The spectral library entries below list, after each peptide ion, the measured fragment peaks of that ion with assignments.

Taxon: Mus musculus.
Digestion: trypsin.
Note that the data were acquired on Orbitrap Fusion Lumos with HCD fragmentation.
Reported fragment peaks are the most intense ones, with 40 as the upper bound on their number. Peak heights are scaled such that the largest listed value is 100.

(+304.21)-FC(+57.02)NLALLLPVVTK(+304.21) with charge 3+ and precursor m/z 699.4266
(102.3382) 4
(104.1071) 5
(110.0713) 13
(116.8160) 4
(120.0810) 4 <F immonium>
(135.4408) 4
(169.1335) 11
(177.0361) 4
(177.6791) 5
(178.2610) 100
(179.2928) 5
(225.0440) 7
(225.2030) 5
(230.1705) 9
(232.1775) 5
(239.0954) 7
(287.9689) 6
(299.0627) 7
(316.3072) 5
(323.2250) 13
(328.9143) 5
(363.6832) 9
(420.2235) 14
(448.4794) 6
(450.2785) 8
(451.3210) 17 <y(1)>
(455.7437) 10
(524.5151) 5
(552.3677) 11 <y(2)>
(585.3470) 6
(651.4394) 10 <y(3)>
(695.4827) 5
(726.3563) 11 <b(3)>
(729.4171) 10
(834.9821) 6
(847.5591) 16 <y(5)>
(875.0214) 5
(910.4789) 19 <b(5)>
(1023.5670) 14 <b(6)>
(1136.6511) 6 <b(7)>
Posterior probability: 0.90

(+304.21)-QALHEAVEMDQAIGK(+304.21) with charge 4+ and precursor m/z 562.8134
(104.0527) 5 <M immonium>
(149.0448) 7
(158.9639) 6
(161.0183) 4
(167.0552) 5
(178.2630) 21
(210.0253) 5
(230.1700) 6
(244.0927) 8 <internal DQ>
(305.2150) 6 <whole tag>
(323.2250) 9
(377.7305) 13 <b(4)^2>
(381.2137) 5
(426.2141) 6
(426.9521) 4
(433.2736) 4 <b(1)>
(442.2518) 34 <b(5)^2>
(451.3194) 15 <y(1)>
(475.0038) 15
(477.2702) 5
(477.7705) 56 <b(6)^2>
(504.3123) 4 <b(2)>
(507.3394) 8
(508.3420) 100 <y(2)>
(513.3063) 9
(526.8051) 7
(527.3051) 41 <b(7)^2>
(591.3264) 7
(591.8264) 81 <b(8)^2>
(617.3954) 11 <b(3)>
(621.4257) 17 <y(3)>
(657.3472) 13 <b(9)^2>
(692.4640) 5 <y(4)>
(714.8598) 41 <b(10)^2>
(723.3743) 15
(754.4539) 5 <b(4)>
(778.8893) 14 <b(11)^2>
(814.4094) 6 <b(12)^2>
(883.4985) 4 <b(5)>
(954.5370) 4 <b(6)>
Posterior probability: 0.99

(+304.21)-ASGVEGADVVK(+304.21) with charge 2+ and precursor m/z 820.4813
(178.2597) 46
(230.1703) 56
(277.2235) 10
(305.2146) 36 <whole tag>
(323.2254) 59
(348.2569) 21 <a(1)>
(376.2514) 63 <b(1)>
(388.2887) 7
(451.3203) 97 <y(1)>
(463.2828) 18 <b(2)>
(520.3043) 24 <b(3)>
(550.3891) 48 <y(2)>
(591.3792) 25 <a(4)>
(619.3742) 39 <b(4)>
(649.4573) 45 <y(3)>
(720.4233) 15 <a(5)>
(748.4155) 41 <b(5)>
(764.4858) 17 <y(4)>
(805.4341) 18 <b(6)>
(811.4739) 10 <prec-H2O^2>
(835.3804) 7
(835.5206) 10 <y(5)>
(848.4771) 7 <a(7)>
(876.4773) 21 <b(7)>
(892.5420) 37 <y(6)>
(991.5024) 100 <b(8)>
(1021.5849) 17 <y(7)>
(1062.5801) 14 <a(9)>
(1090.5706) 55 <b(9)>
(1177.6786) 7 <y(9)>
(1189.6379) 47 <b(10)>
(1254.6633) 8
(1264.7083) 21 <y(10)>
(1335.7400) 9
(1410.7714) 9
(1464.8136) 10
(1479.8063) 16
(1481.8224) 8
(1482.8263) 67
(1483.8279) 75
Posterior probability: 0.99